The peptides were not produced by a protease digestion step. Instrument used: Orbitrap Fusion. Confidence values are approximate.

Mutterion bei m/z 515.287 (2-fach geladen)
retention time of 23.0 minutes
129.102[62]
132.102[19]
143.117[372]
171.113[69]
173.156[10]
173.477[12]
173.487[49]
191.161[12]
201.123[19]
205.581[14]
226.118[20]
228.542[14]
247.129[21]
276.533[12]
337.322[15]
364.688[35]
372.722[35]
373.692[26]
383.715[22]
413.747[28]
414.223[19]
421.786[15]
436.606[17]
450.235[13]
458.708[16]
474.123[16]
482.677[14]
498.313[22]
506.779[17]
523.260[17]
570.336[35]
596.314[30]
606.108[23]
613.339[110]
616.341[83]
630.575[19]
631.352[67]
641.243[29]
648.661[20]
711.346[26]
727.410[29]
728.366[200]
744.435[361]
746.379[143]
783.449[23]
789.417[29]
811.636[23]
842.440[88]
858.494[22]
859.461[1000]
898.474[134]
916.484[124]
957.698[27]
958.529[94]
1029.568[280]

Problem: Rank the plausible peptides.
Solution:
  AVDKRVNDL	99%

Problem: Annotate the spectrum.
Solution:
132.10	y1
143.12	a2
171.11	b2
247.13	y2
372.72	y6^2
383.72	b7-17^2
498.31	KRVN internal
506.78	p-17^2
570.34	b5
616.34	y5
727.41	y6-17
744.44	y6
783.45	b7
842.44	y7-17
859.46	y7
898.47	b8
958.53	y8
1029.57	p

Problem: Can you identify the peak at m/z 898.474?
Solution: m/z 898.474 is identified as b8, representing the first 8 residues (AVDKRVND), charge 1+.

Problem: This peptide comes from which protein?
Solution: Uridine-cytidine kinase-like 1 (UCKL1, Q9NWZ5), residues 507 to 515.

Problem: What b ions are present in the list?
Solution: b2, b5, b7 and b8.

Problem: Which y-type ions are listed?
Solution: y1, y2, y5, y6, y7 and y8.